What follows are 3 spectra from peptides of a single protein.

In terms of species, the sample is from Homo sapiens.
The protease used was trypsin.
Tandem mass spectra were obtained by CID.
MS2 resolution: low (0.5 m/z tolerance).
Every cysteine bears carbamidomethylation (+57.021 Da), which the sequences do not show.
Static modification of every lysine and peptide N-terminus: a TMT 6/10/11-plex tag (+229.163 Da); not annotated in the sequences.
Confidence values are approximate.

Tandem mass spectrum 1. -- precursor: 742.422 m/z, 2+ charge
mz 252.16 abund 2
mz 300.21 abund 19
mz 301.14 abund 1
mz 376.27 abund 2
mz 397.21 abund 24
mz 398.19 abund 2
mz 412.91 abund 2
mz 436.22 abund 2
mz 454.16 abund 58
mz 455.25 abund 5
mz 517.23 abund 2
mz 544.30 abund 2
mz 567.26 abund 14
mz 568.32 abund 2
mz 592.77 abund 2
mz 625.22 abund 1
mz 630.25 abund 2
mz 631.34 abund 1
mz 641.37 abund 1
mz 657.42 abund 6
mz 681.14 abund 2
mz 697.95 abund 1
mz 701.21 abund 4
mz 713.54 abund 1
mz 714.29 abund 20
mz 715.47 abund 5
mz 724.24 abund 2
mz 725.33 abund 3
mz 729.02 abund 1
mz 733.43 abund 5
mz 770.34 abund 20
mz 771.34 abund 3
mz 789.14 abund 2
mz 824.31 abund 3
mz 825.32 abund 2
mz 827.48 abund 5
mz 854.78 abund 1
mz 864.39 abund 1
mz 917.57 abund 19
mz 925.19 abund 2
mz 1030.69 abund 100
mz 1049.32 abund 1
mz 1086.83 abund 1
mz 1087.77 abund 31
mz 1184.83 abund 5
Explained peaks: y3 300.21, y4 397.21, y4 isotope 398.19, y5-H2O 436.22, y5 454.16, y5 isotope 455.25, y6 567.26, y6 isotope 568.32, b4 657.42, y7 714.29, y7 isotope 715.47, precursor-H2O++ 733.43, b5 770.34, b5 isotope 771.34, y8 827.48, b6 917.57, b7 1030.69, b8 1087.77, b9 1184.83
ID: QEGIIFIGPPPS [confident, 99%]

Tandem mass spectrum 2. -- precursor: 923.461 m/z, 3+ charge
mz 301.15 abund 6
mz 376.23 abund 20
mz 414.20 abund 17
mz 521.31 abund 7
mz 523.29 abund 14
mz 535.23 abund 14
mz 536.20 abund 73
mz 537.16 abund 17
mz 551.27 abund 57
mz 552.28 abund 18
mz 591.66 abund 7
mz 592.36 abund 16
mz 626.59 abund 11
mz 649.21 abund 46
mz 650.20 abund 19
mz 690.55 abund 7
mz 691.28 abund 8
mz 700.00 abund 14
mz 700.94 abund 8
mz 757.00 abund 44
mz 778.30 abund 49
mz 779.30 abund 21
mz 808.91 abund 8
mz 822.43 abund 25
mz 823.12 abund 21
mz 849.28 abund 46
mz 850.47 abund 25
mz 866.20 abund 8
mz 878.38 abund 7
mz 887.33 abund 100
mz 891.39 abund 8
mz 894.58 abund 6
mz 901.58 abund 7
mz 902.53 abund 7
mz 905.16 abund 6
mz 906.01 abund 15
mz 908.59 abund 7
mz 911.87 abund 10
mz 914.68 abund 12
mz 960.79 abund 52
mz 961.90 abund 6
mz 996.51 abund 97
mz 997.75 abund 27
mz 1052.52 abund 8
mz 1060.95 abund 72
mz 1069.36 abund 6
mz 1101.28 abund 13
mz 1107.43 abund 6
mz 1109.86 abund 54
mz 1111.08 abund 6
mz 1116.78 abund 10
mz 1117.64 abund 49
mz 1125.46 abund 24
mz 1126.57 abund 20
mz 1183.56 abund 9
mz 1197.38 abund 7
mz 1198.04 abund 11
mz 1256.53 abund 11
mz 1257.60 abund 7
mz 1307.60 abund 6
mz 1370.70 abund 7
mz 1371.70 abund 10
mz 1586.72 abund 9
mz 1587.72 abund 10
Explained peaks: b1 301.15, y1 376.23, b2 414.20, a3 523.29, b8++ 535.23, y2 536.20, y2 isotope 537.16, b3 551.27, b3 isotope 552.28, b9++ 591.66, y3 649.21, y3 isotope 650.20, b11++ 700.00, b12++ 757.00, y4 778.30, y4 isotope 779.30, b13++ 822.43, y5 849.28, b14++ 887.33, b15++ 960.79, y6 996.51, y16++ 1060.95, b8 1069.36, y7-H2O 1107.43, y17++ 1109.86, b18++ 1116.78, y7 1125.46, y7 isotope 1126.57, y8 1256.53, y8 isotope 1257.60, y9 1370.70, y11 1586.72, y11 isotope 1587.72
ID: AIHPGCGFLSENMEFAELCK [confident, 99%]

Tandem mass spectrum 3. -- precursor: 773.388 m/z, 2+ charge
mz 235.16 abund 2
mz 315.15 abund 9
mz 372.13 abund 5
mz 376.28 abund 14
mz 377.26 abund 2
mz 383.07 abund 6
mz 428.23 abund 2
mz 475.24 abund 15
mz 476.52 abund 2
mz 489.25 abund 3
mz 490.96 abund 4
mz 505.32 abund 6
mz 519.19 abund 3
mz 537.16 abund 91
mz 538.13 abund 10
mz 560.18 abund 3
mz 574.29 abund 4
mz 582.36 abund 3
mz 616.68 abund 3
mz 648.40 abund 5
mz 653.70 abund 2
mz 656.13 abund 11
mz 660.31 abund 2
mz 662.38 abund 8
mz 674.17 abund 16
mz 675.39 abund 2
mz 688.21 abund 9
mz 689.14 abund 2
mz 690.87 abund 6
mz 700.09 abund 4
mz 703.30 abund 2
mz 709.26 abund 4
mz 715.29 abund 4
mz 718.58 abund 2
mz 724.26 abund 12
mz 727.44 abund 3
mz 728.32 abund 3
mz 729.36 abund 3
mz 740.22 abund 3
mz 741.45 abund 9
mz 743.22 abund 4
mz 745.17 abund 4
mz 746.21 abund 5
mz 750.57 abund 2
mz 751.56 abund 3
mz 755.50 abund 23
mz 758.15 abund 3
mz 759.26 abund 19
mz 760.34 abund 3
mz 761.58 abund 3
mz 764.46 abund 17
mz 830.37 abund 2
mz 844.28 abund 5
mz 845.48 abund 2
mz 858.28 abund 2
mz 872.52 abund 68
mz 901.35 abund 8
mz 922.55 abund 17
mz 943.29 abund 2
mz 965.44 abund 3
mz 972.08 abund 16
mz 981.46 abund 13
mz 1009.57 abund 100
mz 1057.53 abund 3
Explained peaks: y3 383.07, b3 489.25, y5-H2O 519.19, y5 537.16, y5 isotope 538.13, b4 560.18, a5 660.31, b11++ 662.38, y6 674.17, b5 688.21, b5 isotope 689.14, b6-H2O 741.45, b6 759.26, b6 isotope 760.34, precursor-H2O++ 764.46, y8 858.28, b7 872.52, a8 981.46, b8 1009.57, y10 1057.53
ID: TSAAQAIHPGCGF [confident, 99%]

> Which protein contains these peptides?
Methylcrotonoyl-CoA carboxylase subunit alpha, mitochondrial (MCCC1, Q96RQ3).

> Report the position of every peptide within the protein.
TSAAQAIHPGCGF (119-131), AIHPGCGFLSENMEFAELCK (124-143), QEGIIFIGPPPS (144-155).

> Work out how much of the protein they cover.
37 of its 725 residues (5%).